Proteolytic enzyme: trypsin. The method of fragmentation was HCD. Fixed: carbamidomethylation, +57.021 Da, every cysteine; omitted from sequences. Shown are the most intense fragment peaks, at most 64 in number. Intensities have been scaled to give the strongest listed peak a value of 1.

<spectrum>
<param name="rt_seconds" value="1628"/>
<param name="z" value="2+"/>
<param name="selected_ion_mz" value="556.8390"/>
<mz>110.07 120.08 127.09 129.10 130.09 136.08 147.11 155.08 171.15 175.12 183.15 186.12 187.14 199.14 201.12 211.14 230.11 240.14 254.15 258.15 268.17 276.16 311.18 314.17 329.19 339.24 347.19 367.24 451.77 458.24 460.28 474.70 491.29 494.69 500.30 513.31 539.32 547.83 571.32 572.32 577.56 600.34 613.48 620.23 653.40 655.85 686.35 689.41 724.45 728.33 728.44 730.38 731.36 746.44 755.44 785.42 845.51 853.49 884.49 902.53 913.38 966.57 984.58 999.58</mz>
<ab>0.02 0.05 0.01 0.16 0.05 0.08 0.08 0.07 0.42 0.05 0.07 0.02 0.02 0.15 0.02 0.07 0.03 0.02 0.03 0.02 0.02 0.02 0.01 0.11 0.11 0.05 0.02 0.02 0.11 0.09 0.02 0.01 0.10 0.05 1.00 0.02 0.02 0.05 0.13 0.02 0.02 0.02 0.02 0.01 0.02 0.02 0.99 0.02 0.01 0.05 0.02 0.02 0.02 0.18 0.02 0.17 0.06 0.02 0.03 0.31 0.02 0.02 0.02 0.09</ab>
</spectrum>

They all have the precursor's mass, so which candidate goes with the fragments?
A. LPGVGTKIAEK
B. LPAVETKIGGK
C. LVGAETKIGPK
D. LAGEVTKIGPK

Choose A, LPGVGTKIAEK. b and y ions matched in the spectrum: 16 for A, 7 for B, 4 for C and 4 for D.

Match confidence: 99%
Fragment assignments: [(127.09, "PG-CO internal"), (129.10, "y1-H2O+"), (130.09, "y1-NH3+"), (147.11, "y1+"), (155.08, "PG internal"), (183.15, "a2+"), (211.14, "b2+"), (254.15, "PGV internal"), (258.15, "y2-H2O+"), (268.17, "b3+"), (276.16, "y2+"), (314.17, "IAE internal"), (339.24, "a4+"), (347.19, "y3+"), (367.24, "b4+"), (451.77, "y9++"), (460.28, "y4+"), (491.29, "y10-H2O++"), (500.30, "y10++"), (547.83, "precursor-H2O++"), (653.40, "b7+"), (689.41, "y6+"), (746.44, "y7+"), (845.51, "y8+"), (902.53, "y9+"), (966.57, "b10+"), (999.58, "y10+")]